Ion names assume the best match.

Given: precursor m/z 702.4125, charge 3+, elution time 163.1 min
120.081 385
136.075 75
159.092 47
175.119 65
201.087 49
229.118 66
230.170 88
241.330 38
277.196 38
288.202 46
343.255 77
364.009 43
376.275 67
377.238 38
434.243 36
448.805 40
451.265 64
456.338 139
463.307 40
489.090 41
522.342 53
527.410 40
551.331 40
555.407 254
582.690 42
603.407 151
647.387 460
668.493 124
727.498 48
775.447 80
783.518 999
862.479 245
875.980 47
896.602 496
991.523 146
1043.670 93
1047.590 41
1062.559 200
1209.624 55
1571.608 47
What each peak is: y1 at 175.119 | y2 at 288.202 | y3 at 451.265 | y5 at 647.387 | y6 at 775.447 | y7 at 862.479 | y8 at 991.523 | y9 at 1062.559 | y10 at 1209.624 | b1 at 343.255 | b2 at 456.338 | b3 at 555.407 | b4 at 668.493 | b5 at 783.518 | b6 at 896.602 | b7 at 1043.670 | y3-NH3 at 434.243 | a3 at 527.410 | internal AE at 201.087 | internal LD at 229.118 | immonium F at 120.081 | immonium Y at 136.075 | tag ion at 230.170
Candidate peptides: {"[TMT6plex]-LLVLDLFAESQPVYIR": "secure"}
Bonds covered: 14 of 15 | Neutral mass: 2104.216 Da | Order not fixed by the main ion series: P12-V13

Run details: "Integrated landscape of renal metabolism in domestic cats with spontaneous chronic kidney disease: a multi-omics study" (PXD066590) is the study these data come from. Sample species: Felis catus. Recorded for this sample: material: kidney medulla. Peptides were generated by digestion with trypsin. Spectra from Orbitrap Fusion Lumos.